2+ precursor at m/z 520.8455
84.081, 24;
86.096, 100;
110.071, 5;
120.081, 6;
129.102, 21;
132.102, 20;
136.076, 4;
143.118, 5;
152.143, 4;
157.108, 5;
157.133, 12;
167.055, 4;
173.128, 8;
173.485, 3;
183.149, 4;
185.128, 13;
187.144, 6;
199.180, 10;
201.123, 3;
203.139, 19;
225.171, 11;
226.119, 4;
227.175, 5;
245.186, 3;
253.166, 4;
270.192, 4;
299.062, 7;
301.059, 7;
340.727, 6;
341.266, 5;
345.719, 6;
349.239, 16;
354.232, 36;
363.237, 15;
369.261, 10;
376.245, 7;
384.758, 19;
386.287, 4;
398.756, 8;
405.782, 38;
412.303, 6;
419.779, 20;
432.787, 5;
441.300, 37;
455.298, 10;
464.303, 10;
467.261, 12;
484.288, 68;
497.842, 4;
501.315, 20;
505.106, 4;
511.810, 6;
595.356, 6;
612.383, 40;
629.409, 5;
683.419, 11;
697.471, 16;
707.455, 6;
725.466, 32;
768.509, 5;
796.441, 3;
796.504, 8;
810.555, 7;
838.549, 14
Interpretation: RIVDKLLAL - confident
Mods: none
Molecular formula: C48H89N13O12
Calculated mass: 1039.6754 Da
Share of listed intensity explained: 59%
Bonds covered: 7 of 8
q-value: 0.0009
Protein match: Protein timeless homolog (TIMELESS, Q9UNS1)
Protein's organism: Homo sapiens
Assigned peaks:
- 132.102: y1
- 203.139: y2
- 270.192: b2
- 369.261: b3
- 484.288: b4
- 612.383: b5
- 725.466: b6
- 363.237: b6²⁺
- 838.549: b7
- 419.779: b7²⁺
- 455.298: b8²⁺
- 185.128: y2-H2O
- 253.166: b2-NH3
- 467.261: b4-NH3
- 595.356: b5-NH3
- 707.455: b6-H2O
- 354.232: b6-H2O²⁺
- 341.266: a3
- 697.471: a6
- 810.555: a7
- 199.180: internal LL-CO
- 227.175: internal LL
- 84.081: immonium K-NH3
- 86.096: immonium L/I

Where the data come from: The sample derives from Homo sapiens. Sample details: run type: fraction series; strain: SK-N-MC expressing HLA-A*02:01; material: cells; health: Ewing sarcoma; treatment: interferon gamma; dose: 100 IU/mL; time: 24 h; extract: HLA class I peptides (bb7.2 immunoprecipitation); fraction: 7. No digest: the peptides were measured without adding a protease. Instrument and fragmentation method: Orbitrap Fusion, HCD.